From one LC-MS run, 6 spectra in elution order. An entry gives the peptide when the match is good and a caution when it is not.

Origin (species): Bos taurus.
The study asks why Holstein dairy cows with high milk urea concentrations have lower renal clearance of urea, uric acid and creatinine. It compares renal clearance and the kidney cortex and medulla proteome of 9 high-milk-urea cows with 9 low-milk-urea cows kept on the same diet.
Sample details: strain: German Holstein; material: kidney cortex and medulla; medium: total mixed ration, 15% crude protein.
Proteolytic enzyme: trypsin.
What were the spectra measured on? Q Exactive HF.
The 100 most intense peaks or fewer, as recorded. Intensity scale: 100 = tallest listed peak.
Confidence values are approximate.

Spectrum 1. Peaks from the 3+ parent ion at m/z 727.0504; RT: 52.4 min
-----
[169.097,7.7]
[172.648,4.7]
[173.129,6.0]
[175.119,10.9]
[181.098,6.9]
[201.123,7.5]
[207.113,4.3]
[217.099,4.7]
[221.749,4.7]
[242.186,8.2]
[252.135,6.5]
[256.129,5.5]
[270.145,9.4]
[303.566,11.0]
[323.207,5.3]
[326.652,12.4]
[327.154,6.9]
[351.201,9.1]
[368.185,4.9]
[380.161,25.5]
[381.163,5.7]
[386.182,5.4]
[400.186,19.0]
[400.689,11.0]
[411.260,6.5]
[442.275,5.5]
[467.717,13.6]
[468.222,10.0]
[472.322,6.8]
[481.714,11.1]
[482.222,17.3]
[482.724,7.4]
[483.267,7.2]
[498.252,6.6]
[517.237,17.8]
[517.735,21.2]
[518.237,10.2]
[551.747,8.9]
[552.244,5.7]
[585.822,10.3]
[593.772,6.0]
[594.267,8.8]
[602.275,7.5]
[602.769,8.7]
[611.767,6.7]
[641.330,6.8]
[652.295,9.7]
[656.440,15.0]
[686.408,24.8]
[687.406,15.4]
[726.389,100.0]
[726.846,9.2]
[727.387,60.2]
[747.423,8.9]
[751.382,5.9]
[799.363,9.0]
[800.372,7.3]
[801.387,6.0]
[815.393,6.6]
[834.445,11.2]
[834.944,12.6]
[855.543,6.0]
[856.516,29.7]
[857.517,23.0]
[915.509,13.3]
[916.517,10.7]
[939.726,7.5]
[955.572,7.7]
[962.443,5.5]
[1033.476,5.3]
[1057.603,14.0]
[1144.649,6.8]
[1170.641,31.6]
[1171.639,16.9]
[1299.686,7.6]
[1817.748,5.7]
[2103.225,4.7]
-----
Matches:
- HRGGPM(ox)FYASTVGLPTVLEK picked at isotope +3 (85%)
- something unlisted (15%)
Modified residues: oxidation on M6
Molecular formula: C98H154N26O28S
Intensity explained: 31%
Backbone bonds with an ion: 7 of 19
Matched peaks:
b6++: 326.652
b6++ isotope: 327.154
b7++: 400.186
b7++ isotope: 400.689
internal LPTV: 411.260
b8++: 481.714
b9++: 517.237
b9++ isotope: 517.735
b9++ 2nd isotope: 518.237
b10-H2O++: 551.747
b10-H2O++ isotope: 552.244
b11-H2O++: 602.275
b11-NH3++: 602.769
b6: 652.295
y6: 686.408
y6 isotope: 687.406
b7: 799.363
b7 isotope: 800.372
y8: 856.516
y8 isotope: 857.517
y9: 955.572
b8: 962.443
b9: 1033.476

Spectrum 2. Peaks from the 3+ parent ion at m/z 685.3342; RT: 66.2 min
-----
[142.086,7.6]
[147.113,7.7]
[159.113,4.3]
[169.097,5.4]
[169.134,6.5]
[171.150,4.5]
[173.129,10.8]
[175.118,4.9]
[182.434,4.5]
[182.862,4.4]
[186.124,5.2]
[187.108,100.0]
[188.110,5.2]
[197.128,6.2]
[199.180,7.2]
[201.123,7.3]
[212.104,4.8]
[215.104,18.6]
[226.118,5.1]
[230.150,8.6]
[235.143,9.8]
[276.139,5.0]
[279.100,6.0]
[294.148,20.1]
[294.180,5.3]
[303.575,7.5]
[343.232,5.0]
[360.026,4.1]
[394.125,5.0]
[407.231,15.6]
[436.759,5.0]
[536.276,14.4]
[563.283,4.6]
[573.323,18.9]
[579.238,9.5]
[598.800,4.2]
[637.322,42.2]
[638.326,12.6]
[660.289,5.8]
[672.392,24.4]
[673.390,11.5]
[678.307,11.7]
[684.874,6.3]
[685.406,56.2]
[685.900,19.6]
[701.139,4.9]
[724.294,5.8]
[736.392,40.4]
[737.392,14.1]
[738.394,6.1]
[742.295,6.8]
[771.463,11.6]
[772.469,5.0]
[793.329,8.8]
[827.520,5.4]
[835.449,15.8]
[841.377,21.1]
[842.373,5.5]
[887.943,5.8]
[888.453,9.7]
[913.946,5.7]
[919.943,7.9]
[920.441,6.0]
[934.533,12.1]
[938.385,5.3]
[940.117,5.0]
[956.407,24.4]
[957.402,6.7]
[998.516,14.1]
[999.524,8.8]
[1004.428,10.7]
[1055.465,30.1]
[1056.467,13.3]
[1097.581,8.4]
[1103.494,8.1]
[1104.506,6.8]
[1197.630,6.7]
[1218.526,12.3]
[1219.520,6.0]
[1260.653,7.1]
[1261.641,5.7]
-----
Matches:
- DVYDDGKYVYVVTELM(ox)K picked at isotope +1 (99%)
Modified residues: oxidation on M16
Molecular formula: C93H141N19O31S
Intensity explained: 65%
Backbone bonds with an ion: 11 of 16
Matched peaks:
y1: 147.113
internal VT-CO: 173.129
internal GK: 186.124
a2: 187.108
a2 isotope: 188.110
internal VT: 201.123
b2: 215.104
y2-CH4SO: 230.150
y2-H2O: 276.139
y2: 294.148
y3-CH4SO: 343.232
internal YDD: 394.125
y3: 407.231
y4: 536.276
y5-CH4SO: 573.323
y5: 637.322
y5 isotope: 638.326
y6-CH4SO: 672.392
y6-CH4SO isotope: 673.390
y6: 736.392
y6 isotope: 737.392
y6 2nd isotope: 738.394
y7-CH4SO: 771.463
y7-CH4SO isotope: 772.469
b7: 793.329
y7: 835.449
y15-CH4SO++: 887.943
y15-CH4SO++ isotope: 888.453
y15++: 919.943
y15++ isotope: 920.441
b8-H2O: 938.385
b8: 956.407
b8 isotope: 957.402
y8: 998.516
y8 isotope: 999.524
b9: 1055.465
b9 isotope: 1056.467
y9: 1097.581
b10: 1218.526
b10 isotope: 1219.520
y10: 1260.653

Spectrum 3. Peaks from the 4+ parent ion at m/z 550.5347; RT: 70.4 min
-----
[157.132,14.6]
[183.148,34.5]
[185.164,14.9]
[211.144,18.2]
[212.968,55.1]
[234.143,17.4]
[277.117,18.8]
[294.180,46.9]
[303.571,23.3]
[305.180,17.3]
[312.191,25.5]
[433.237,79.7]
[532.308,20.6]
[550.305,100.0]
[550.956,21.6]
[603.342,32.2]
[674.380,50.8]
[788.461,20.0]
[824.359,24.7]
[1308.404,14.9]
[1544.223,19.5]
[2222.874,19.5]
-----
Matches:
- VSQM(ox)AQYFEPLTLAAVGAASK picked at isotope +1 (90%)
Modified residues: oxidation on M4
Molecular formula: C98H156N24O31S
Intensity explained: 56%
Backbone bonds with an ion: 7 of 20
Matched peaks:
internal PL-CO: 183.148
internal PL: 211.144
y2: 234.143
internal FE: 277.117
internal PLT-H2O: 294.180
y3: 305.180
internal PLT: 312.191
y5: 433.237
y6: 532.308
y7: 603.342
y8: 674.380
b7: 824.359

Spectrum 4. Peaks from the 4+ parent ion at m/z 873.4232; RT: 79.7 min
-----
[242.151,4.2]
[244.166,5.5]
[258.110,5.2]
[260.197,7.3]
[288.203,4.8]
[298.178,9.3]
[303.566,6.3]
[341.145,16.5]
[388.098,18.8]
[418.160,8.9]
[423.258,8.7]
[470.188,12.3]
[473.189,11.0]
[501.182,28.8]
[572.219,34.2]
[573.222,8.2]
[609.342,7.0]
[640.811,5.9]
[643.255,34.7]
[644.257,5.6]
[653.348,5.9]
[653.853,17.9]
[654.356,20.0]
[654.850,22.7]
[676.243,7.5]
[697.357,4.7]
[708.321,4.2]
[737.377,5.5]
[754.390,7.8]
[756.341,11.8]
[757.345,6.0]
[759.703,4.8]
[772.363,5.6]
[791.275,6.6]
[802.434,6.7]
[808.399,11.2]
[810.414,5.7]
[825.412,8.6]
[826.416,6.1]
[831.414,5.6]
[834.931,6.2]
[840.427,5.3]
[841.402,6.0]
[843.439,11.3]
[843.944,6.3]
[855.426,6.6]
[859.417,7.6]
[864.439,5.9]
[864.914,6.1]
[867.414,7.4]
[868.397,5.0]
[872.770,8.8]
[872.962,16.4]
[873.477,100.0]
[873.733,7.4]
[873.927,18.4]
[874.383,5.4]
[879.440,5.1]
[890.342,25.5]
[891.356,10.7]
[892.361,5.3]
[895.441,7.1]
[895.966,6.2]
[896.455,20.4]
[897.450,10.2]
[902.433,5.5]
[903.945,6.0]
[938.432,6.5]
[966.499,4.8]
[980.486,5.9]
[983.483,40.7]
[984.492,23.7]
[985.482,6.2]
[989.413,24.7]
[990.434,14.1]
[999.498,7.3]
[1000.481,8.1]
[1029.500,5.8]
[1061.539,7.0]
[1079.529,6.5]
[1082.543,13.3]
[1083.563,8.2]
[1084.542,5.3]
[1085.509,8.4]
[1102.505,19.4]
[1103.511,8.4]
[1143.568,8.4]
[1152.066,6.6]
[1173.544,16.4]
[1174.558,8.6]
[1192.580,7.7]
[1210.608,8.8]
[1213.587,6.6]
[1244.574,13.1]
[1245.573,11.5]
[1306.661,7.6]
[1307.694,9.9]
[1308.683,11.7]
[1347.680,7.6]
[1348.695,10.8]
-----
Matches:
- LPSC(pam)SLEIIDHIVGNQPDQEM(ox)VSASEWYLK picked at isotope +2 (75%)
- something unlisted (25%)
Matched peaks:
y2: 260.197
b3: 298.178
y3: 423.258
y4: 609.342
y6-NH3: 808.399
y6: 825.412
y6 isotope: 826.416
y7-NH3: 879.440
b16++: 895.966
y7: 896.455
y8: 983.483
y8 isotope: 984.492
y17-H2O++: 990.434
y9: 1082.543

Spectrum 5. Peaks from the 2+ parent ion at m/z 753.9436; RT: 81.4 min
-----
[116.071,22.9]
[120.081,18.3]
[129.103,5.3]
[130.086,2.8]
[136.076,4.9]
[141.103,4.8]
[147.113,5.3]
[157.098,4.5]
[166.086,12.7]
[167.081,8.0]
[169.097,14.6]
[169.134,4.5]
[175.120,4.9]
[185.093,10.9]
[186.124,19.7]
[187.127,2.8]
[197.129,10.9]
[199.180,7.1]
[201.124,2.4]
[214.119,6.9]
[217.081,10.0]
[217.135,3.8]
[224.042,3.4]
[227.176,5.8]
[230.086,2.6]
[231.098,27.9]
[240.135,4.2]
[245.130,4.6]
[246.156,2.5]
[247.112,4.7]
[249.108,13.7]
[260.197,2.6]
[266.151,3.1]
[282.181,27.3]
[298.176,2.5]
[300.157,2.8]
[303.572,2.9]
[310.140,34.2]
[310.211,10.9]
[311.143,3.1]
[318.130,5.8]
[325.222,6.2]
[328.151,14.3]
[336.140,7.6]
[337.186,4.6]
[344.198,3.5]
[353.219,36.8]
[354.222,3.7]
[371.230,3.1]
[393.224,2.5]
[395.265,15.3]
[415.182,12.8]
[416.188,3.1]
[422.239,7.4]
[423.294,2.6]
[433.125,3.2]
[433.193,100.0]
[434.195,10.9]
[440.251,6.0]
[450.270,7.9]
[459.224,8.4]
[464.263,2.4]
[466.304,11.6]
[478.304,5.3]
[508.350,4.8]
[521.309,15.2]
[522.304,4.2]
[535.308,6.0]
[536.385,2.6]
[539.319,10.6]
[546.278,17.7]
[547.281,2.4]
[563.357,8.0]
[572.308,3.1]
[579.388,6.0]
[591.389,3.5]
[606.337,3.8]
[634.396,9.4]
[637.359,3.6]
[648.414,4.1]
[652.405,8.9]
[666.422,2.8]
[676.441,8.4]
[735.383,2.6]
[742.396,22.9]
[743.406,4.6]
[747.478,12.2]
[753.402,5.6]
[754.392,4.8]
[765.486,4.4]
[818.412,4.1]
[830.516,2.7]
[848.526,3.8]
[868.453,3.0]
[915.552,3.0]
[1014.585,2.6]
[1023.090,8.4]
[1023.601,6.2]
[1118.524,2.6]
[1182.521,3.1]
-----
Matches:
- LLPALASVPVLPSE(me)S (90%)
Modified residues: methylation on E14
Molecular formula: C70H119N15O21
Intensity explained: 53%
Backbone bonds with an ion: 10 of 14
Matched peaks:
a2: 199.180
b2: 227.176
y2-H2O: 231.098
y2: 249.108
internal LPA: 282.181
internal LPS: 298.176
internal PSE(me)-H2O: 310.140
internal PVL: 310.211
internal PSE(me)-H2O isotope: 311.143
y3-H2O: 318.130
internal PSE(me): 328.151
y3: 336.140
internal PALA: 353.219
internal PALA isotope: 354.222
internal LASV: 371.230
b4: 395.265
y4-H2O: 415.182
y4-H2O isotope: 416.188
y4: 433.193
y4 isotope: 434.195
internal PALAS: 440.251
b5: 508.350
internal PALASV: 539.319
y5: 546.278
y5 isotope: 547.281
b6: 579.388
internal PVLPSE(me): 637.359
b7-H2O: 648.414
b7: 666.422
y7: 742.396
y7 isotope: 743.406
b8-H2O: 747.478
b8: 765.486

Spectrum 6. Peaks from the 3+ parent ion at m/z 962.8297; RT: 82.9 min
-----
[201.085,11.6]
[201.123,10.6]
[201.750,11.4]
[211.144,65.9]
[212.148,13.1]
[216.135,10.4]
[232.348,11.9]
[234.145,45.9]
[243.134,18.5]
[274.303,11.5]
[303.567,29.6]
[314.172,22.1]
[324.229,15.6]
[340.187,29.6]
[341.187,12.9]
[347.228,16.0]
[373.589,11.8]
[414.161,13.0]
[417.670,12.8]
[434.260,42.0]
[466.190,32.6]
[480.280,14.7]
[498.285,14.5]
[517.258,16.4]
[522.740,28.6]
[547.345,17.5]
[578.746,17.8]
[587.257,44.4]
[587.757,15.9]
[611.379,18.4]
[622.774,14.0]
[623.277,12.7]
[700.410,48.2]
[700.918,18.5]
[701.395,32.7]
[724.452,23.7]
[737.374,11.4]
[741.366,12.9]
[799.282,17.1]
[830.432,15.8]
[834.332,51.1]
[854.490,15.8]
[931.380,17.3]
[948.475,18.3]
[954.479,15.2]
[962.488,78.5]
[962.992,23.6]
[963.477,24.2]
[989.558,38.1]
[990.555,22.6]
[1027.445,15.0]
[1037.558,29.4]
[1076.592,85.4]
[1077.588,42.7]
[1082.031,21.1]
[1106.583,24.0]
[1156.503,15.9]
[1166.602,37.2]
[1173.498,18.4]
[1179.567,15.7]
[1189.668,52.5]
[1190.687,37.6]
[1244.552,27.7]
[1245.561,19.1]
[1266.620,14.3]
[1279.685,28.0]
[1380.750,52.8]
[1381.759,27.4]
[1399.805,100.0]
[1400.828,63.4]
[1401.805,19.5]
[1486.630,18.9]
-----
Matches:
- LTDENM(ox)NPLEALEPILSSQNILSISK picked at isotope +1 (90%)
Modified residues: oxidation on M6
Molecular formula: C124H209N31O45S
Intensity explained: 40%
Backbone bonds with an ion: 12 of 25
Matched peaks:
y2-H2O: 216.135
y2: 234.145
internal LEA: 314.172
internal PIL: 324.229
internal PLE: 340.187
internal PLE isotope: 341.187
y3: 347.228
y4: 434.260
y5: 547.345
y13++: 700.410
y13++ isotope: 700.918
b7: 834.332
b8: 931.380
y9: 989.558
y9 isotope: 990.555
b9-NH3: 1027.445
y10: 1076.592
y10 isotope: 1077.588
b10: 1173.498
y11: 1189.668
b11: 1244.552
b11 isotope: 1245.561
y13: 1399.805